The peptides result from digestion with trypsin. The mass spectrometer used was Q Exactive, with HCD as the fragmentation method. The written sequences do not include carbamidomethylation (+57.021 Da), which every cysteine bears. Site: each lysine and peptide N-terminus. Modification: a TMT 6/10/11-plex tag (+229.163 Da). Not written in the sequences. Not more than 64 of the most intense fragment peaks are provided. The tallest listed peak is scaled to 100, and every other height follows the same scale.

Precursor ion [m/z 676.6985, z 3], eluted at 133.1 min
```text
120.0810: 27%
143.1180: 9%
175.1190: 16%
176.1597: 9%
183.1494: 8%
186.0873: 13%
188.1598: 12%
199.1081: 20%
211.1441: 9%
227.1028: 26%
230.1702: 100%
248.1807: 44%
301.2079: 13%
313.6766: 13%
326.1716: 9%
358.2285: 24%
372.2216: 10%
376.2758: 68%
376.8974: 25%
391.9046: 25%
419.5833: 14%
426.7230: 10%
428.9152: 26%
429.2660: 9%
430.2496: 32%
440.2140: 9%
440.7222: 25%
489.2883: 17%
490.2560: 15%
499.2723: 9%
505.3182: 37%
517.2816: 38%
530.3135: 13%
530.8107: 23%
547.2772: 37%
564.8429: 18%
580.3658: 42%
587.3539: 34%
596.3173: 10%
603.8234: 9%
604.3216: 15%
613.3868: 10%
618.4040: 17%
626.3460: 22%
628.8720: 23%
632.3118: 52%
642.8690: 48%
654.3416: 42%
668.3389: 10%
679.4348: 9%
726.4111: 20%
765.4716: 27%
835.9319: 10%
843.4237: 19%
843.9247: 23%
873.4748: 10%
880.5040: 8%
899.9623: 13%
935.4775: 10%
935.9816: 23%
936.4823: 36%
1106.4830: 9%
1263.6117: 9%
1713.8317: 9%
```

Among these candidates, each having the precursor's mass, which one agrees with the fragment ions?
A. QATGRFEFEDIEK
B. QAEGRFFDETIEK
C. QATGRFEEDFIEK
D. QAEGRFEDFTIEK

Choose C, QATGRFEEDFIEK.

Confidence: almost certain
What each peak is:
376.2758	y1
505.3182	y2
618.4040	y3
765.4716	y4
880.5040	y5
835.9319	y12^2+
358.2285	b1
429.2660	b2
530.3135	b3
372.2216	b5^2+
1263.6117	b9
632.3118	b9^2+
726.4111	b5-NH3
873.4748	b6-NH3
120.0810	imm(F)
230.1702	intact tag